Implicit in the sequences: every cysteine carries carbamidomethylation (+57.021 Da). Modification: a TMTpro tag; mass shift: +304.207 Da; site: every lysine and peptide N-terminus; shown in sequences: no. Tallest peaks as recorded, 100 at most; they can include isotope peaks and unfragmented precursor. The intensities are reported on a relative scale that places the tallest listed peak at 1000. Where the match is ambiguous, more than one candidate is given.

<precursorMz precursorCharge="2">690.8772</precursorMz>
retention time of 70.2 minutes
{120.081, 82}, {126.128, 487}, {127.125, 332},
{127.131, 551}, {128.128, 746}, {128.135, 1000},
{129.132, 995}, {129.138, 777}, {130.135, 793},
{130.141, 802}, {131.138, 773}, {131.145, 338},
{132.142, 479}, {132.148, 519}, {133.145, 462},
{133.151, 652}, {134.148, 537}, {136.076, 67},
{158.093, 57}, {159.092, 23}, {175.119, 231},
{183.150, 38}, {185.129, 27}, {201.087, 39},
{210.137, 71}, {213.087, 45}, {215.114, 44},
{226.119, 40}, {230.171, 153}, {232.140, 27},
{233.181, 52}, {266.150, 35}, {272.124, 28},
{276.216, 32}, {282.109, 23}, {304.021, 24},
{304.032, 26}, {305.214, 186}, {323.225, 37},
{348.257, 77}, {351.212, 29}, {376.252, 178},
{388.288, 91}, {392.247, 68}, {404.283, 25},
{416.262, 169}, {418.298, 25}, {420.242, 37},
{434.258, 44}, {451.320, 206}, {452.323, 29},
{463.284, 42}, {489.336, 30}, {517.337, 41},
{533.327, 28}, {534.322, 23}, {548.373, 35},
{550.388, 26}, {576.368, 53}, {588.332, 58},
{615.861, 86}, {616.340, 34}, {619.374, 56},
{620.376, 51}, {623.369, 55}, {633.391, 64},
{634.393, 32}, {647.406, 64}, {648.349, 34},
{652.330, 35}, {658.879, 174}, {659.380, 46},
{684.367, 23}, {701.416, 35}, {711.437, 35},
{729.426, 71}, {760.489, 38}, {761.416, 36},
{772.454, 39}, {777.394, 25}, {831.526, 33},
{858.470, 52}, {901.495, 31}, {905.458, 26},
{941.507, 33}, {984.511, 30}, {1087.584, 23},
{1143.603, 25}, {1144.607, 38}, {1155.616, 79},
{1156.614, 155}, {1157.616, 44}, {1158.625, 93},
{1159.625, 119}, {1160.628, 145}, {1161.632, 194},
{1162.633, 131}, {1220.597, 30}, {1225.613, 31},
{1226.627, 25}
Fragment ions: 175.119: y1 +R, 232.140: y2 +G, 416.262: y4 +AL, 616.340: y6 +AE, 729.426: y7 +I, 858.470: y8 +E, 376.252: b1 +A, 652.330: b3 +M[Oxidation]E, 158.093: y1-NH3, 215.114: y2-NH3, 941.507: y9-CH4SO, 588.332: b3-CH4SO, 701.416: b4-CH4SO, 772.454: b5-CH4SO, 901.495: b6-CH4SO, 348.257: a1, 658.879: precursor-CH4SO(2+), 272.124: internal AEA, 305.214: cleaved tag, 126.128: tag reporter, 127.125: tag reporter, 127.131: tag reporter, 128.128: tag reporter, 128.135: tag reporter, 129.132: tag reporter, 129.138: tag reporter, 130.135: tag reporter, 130.141: tag reporter, 131.138: tag reporter, 131.145: tag reporter, 132.142: tag reporter, 132.148: tag reporter, 133.145: tag reporter, 133.151: tag reporter, 134.148: tag reporter, 659.380: precursor-CH4SO(2+) iso1
Peptide: AM[Oxidation]EIAEALGR (99%)
Theoretical neutral mass: 1379.7403 Da
Matched intensity: 77%
Cleavages seen: 7 of 9
Neutral mass: 1379.740 Da
Stretches of unproven order: A5-E6, A7-L8

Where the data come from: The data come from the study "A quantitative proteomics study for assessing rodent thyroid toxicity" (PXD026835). The sample is from Rattus norvegicus. Sample details: strain: Wistar (RjHan:WI), male; material: liver; fraction: 1. Protease used: trypsin. MS/MS on Q Exactive HF, fragmentation by HCD.